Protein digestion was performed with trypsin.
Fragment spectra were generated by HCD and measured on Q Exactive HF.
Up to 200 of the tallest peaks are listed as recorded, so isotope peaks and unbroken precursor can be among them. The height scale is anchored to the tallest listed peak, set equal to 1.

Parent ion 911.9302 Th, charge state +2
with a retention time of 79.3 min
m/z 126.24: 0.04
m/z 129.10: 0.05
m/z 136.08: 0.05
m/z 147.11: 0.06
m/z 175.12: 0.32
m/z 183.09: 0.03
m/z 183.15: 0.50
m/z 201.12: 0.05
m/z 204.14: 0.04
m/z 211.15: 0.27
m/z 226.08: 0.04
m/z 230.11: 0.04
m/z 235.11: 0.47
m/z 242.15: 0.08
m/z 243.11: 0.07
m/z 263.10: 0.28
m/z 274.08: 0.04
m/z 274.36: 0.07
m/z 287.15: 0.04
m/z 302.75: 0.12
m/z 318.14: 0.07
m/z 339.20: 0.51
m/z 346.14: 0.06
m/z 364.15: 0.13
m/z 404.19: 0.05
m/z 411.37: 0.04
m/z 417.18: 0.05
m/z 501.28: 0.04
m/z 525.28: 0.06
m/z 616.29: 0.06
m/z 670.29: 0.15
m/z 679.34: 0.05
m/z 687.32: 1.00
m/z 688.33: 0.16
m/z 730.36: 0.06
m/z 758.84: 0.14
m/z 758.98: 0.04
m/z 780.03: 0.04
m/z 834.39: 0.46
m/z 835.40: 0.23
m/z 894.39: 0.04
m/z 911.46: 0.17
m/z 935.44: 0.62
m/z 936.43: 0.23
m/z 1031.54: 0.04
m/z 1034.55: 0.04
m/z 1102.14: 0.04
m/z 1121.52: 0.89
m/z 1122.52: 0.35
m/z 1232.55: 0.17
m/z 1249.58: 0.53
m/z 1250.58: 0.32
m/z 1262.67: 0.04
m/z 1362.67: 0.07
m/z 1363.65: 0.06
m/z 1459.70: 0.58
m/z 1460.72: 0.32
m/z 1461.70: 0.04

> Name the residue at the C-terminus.
R = arginine.

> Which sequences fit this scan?
DFTPIQWTFPWNDR
Confidence in the match: confident, 99%

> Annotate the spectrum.
175.12 y1, 183.15 internal PI-CO, 211.15 internal PI, 235.11 a2, 242.15 internal IQ, 263.10 b2, 339.20 internal PIQ, 346.14 b3-H2O, 364.15 b3, 404.19 y3, 525.28 internal PIQW, 616.29 y9-H2O²⁺, 670.29 y5-NH3, 687.32 y5, 688.33 y5 isotope, 730.36 y11²⁺, 834.39 y6, 835.40 y6 isotope, 935.44 y7, 936.43 y7 isotope, 1121.52 y8, 1122.52 y8 isotope, 1232.55 y9-NH3, 1249.58 y9, 1250.58 y9 isotope, 1362.67 y10, 1459.70 y11, 1460.72 y11 isotope

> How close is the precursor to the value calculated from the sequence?
The deviation from the calculated m/z of 911.9310 is -0.9 ppm.

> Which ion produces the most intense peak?
m/z 687.32 corresponds to y5, i.e. the last 5 residues (PWNDR), charge 1+.

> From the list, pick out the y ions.
y1, y3, y5, y6, y7, y8, y9, y10 and y11.

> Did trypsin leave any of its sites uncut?
No.